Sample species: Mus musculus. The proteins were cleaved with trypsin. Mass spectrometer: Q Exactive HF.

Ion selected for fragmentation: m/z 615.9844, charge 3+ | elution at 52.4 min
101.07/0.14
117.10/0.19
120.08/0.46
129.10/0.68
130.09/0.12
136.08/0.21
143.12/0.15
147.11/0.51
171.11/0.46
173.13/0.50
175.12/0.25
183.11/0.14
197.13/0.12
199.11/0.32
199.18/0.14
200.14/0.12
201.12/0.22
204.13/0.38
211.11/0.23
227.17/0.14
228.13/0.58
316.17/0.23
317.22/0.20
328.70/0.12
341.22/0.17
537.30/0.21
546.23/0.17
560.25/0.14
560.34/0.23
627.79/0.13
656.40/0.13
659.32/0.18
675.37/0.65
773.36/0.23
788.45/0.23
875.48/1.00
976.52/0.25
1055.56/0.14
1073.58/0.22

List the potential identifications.
VQQM[+15.9949]GVNPTSIDSGVIGK
Confidence: 99%
Alternatives: none close

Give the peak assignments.
y9 = 875.48, y1-H2O = 129.10, y7 = 675.37, b2 = 228.13, y1 = 147.11, int. SI-CO = 173.13, int. IG = 171.11, y2 = 204.13, int. PT = 199.11, y10 = 976.52, y6 = 560.34, b2-NH3 = 211.11, y8 = 788.45, b7 = 773.36, int. SI = 201.12, y11 = 1073.58, y11^2 = 537.30, y3 = 317.22, b6 = 659.32, int. IG-CO = 143.12, imm Q = 101.07, int. SI-H2O = 183.11, y11-H2O = 1055.56, b5 = 560.25, y1-NH3 = 130.09, a2 = 200.14

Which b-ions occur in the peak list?
b2, b5, b6 and b7.

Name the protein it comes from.
Aprataxin (Aptx, Q7TQC5), residues 64 to 81.